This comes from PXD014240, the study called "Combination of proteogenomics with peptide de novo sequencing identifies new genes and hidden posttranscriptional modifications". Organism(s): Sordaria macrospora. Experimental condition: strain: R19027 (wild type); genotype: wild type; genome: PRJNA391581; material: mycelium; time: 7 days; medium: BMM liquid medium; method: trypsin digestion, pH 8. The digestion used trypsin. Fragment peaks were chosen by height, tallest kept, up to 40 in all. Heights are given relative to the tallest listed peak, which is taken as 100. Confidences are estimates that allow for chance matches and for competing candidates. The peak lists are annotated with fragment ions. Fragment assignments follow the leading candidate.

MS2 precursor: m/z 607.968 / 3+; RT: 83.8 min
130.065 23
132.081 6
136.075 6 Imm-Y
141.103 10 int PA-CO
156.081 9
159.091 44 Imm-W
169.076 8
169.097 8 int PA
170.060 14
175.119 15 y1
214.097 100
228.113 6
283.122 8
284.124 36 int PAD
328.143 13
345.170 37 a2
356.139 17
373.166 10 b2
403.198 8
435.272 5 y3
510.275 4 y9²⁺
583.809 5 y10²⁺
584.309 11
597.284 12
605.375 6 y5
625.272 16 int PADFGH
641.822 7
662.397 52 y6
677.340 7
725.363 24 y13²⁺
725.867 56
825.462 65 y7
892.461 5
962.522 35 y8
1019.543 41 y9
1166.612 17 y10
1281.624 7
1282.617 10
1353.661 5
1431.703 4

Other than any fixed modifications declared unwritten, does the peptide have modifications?
No, there is none to report.

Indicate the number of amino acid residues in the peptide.
The peptide has 15 residues.

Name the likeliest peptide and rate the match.
WWPADFGHYGGLFIR, 99%

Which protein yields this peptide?
Catalase-peroxidase (katG, A0A8S8ZXI8), residues 73 to 87.

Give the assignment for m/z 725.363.
mz=725.363; ion=y13²⁺; description=the last 13 residues (PADFGHYGGLFIR), charge 2+

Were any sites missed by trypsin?
None were missed.

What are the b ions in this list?
b2.